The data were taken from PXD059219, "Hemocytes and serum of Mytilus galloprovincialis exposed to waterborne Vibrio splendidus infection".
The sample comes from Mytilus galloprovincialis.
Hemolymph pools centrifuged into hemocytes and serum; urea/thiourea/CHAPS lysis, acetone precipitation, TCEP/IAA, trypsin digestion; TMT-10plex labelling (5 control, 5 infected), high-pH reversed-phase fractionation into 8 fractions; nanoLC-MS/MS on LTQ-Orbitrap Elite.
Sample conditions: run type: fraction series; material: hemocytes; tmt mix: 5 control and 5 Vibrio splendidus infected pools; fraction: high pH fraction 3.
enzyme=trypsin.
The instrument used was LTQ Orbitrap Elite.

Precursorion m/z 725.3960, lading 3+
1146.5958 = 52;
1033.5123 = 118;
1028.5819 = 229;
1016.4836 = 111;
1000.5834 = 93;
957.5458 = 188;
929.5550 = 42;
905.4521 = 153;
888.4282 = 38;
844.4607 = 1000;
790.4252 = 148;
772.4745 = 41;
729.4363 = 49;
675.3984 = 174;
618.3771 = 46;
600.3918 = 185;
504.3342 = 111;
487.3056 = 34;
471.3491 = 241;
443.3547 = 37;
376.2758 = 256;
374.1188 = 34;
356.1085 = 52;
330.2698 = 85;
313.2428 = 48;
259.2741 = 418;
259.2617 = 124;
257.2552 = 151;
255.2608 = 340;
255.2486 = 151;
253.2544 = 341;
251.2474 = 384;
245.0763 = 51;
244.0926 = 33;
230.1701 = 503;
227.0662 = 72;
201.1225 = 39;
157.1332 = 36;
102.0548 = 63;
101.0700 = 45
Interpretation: K(tmt)LEEDLAIQDDGNQK(tmt)
Chance of being right: 98%
PTMs: a TMT 6/10/11-plex tag on K1 and a TMT 6/10/11-plex tag on K15
Elemental formula: C87[13C]8H158N22[15N]2O33
Precursor mass error: +1.4 ppm
Explained intensity: 67%
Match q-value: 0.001
From protein: Myosin heavy chain (MGAL_10B062845, A0A8B6EPW8)
Position in protein: 507-521
Taxon: Mytilus galloprovincialis
Precursor neutral mass: 2173.166 Da
Identified fragments: 376.2758 -> y1, 504.3342 -> y2, 618.3771 -> y3, 675.3984 -> y4, 790.4252 -> y5, 905.4521 -> y6, 1033.5123 -> y7, 1146.5958 -> y8, 471.3491 -> b2, 600.3918 -> b3, 729.4363 -> b4, 844.4607 -> b5, 957.5458 -> b6, 1028.5819 -> b7, 487.3056 -> y2-NH3, 888.4282 -> y6-NH3, 1016.4836 -> y7-NH3, 330.2698 -> a1, 443.3547 -> a2, 929.5550 -> a6, 1000.5834 -> a7, 227.0662 -> internal ED-H2O, 244.0926 -> internal QD, 245.0763 -> internal ED, 356.1085 -> internal EED-H2O, 374.1188 -> internal EED, 101.0700 -> imm(Q), 102.0548 -> imm(E), 230.1701 -> whole tag